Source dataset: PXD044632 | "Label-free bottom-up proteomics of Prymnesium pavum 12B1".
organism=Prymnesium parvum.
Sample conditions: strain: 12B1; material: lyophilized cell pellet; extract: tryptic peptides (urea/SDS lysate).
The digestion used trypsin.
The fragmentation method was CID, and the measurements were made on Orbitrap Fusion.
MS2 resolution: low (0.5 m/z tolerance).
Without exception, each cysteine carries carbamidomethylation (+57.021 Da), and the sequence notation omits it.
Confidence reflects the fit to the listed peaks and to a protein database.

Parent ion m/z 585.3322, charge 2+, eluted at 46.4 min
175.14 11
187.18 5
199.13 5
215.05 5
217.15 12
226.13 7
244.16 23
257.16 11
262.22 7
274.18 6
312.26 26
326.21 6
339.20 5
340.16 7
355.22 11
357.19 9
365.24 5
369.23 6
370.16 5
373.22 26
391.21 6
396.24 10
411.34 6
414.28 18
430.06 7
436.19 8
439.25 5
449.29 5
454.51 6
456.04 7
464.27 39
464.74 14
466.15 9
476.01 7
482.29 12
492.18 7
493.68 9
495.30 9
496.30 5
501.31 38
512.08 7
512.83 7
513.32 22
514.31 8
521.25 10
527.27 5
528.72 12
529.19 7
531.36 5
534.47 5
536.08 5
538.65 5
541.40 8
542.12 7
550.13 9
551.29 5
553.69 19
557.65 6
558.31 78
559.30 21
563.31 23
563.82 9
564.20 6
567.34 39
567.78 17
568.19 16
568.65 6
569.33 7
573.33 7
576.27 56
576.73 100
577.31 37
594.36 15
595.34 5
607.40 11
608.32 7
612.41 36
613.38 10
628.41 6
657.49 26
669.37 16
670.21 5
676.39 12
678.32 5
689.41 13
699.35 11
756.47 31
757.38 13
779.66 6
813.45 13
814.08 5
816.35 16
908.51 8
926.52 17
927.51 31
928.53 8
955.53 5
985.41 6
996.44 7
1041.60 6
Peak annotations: 175.14 [y1], 244.16 [y2-H2O], 262.22 [y2], 396.24 [b5-H2O], 414.28 [b5], 495.30 [b6-H2O], 501.31 [y5], 513.32 [b6], 514.31 [b6 isotope], 521.25 [y11 2+], 550.13 [y12 2+], 558.31 [y6], 559.30 [y6 isotope], 576.73 [prec-H2O 2+], 594.36 [b7-H2O], 595.34 [b7-H2O isotope], 612.41 [b7], 613.38 [b7 isotope], 657.49 [y7], 669.37 [b8], 670.21 [b8 isotope], 756.47 [y8], 757.38 [y8 isotope], 908.51 [b11], 1041.60 [y11]
Proposed peptide: AGATIVVGPAASR, 0.99
Formula: C50H88N16O16
Calculated monoisotopic mass: 1168.6564 Da
Precursor error: -5.6 ppm
Bond coverage: 8 of 12
Protein's organism: Prymnesium parvum
Precursor neutral mass: 1168.650 Da